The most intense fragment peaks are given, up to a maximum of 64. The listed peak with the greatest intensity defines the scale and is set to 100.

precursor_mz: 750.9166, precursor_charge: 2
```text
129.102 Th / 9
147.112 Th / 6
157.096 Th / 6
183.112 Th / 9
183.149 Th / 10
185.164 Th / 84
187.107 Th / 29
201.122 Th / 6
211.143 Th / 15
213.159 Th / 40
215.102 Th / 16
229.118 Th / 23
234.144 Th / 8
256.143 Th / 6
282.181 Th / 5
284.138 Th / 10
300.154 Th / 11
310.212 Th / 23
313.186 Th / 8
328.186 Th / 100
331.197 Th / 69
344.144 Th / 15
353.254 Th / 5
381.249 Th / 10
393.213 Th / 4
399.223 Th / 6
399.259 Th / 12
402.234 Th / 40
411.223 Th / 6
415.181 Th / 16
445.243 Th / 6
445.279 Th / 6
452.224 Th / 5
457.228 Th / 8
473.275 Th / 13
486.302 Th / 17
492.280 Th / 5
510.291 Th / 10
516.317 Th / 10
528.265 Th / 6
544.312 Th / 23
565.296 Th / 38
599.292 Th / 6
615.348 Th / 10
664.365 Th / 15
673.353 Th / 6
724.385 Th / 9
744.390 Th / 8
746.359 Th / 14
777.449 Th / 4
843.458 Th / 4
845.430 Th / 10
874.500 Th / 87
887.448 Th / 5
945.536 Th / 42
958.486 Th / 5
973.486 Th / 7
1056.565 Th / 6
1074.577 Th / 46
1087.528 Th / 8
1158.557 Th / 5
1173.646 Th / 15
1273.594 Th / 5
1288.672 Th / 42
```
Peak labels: y1+ +K at 147.112, y2+ +S at 234.144, y3+ +P at 331.197, y4+ +A at 402.234, y5+ +Y at 565.296, y6+ +V at 664.365, y7+ +L at 777.449, y8+ +P at 874.500, y9+ +A at 945.536, y9++ at 473.275, y10+ +E at 1074.577, y11+ +V at 1173.646, y12+ +D at 1288.672, b2+ +VL at 213.159, b3+ +D at 328.186, b7+ at 724.385, y1-H2O+ at 129.102, y3-H2O+ at 313.186, y10-H2O+ at 1056.565, a2+ at 185.164, int. PL-CO at 183.149, int. DV-CO at 187.107, int. LD-CO at 201.122, int. PL at 211.143, int. DV at 215.102, int. LD at 229.118, int. APL at 282.181, int. VEA at 300.154, int. PLV at 310.212, int. DVE at 344.144, int. APLV at 381.249, int. EAPL at 411.223, int. DVEA at 415.181, int. LDVE at 457.228, int. PLVYA at 544.312
Suggested sequence: VLDVEAPLVYAPSK
Match confidence: 99%
PTMs: none
Molecular formula: C70H113N15O21
Monoisotopic mass: 1499.8235 Da
Error: -3.3 ppm
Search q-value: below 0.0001
Residues the ladder does not order: V1-L2

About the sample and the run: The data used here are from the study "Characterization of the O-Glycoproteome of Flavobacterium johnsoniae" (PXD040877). The sample comes from Flavobacterium johnsoniae UW101. Sample conditions: strain: UW101; extract: SDS-PAGE gel bands, trypsin digest. The digestion used trypsin. The experiment used Orbitrap Fusion Lumos as its mass spectrometer.